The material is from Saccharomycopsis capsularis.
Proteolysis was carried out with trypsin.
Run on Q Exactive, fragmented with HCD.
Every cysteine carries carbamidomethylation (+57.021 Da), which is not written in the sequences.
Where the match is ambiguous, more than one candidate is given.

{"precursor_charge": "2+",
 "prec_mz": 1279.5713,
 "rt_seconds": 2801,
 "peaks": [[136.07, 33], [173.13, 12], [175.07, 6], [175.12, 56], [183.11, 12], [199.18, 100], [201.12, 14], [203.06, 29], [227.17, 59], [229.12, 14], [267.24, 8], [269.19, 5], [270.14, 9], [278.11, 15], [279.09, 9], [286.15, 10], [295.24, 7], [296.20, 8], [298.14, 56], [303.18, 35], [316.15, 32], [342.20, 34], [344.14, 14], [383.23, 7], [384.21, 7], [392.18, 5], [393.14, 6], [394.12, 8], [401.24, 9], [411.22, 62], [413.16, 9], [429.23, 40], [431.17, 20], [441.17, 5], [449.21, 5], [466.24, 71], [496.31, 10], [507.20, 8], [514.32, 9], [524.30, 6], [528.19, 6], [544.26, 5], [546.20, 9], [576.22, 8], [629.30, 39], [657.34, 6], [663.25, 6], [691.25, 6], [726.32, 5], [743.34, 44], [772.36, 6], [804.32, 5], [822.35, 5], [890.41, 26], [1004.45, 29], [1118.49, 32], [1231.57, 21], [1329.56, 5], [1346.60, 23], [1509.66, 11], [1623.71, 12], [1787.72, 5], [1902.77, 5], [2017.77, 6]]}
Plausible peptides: no reliable match
Observed mass: 2557.128 Da